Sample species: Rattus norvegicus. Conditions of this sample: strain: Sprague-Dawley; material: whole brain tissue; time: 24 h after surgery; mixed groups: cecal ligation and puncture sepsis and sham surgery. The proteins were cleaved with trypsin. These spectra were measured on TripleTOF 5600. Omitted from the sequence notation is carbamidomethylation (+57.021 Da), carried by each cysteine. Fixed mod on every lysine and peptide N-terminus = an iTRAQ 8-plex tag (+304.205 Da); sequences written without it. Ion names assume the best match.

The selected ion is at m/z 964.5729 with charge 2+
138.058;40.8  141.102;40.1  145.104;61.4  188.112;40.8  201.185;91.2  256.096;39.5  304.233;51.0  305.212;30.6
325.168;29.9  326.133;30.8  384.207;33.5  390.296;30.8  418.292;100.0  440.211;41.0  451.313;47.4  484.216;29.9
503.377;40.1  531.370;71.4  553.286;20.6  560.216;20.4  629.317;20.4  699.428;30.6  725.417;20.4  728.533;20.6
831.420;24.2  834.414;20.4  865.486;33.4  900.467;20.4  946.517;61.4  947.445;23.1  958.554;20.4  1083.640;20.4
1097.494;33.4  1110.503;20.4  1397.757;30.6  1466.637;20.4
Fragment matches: b1 at 418.292 | b2 at 531.370 | y1 at 451.313 | int(PQVD) at 440.211 | a2 at 503.377 | a1 at 390.296 | tag ion at 305.212 | y3 at 699.428 | y10 at 1397.757 | y6 at 958.554
Sequence: LLPQVDTTGTFK
Estimated probability: 0.90
Modified residues: only the fixed ones
Chemical formula: C74[13C]14H146N20[15N]2O25
Calculated monoisotopic mass: 1927.1240 Da
Mass error: +3.8 ppm
Matched intensity: 34%
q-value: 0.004
Protein: Long-chain fatty acid transport protein 1 (Slc27a1, P97849)
Protein positions: 587-598
Precursor neutral mass: 1927.131 Da
Order taken from the database: P3-D6, T7-G9, T10-F11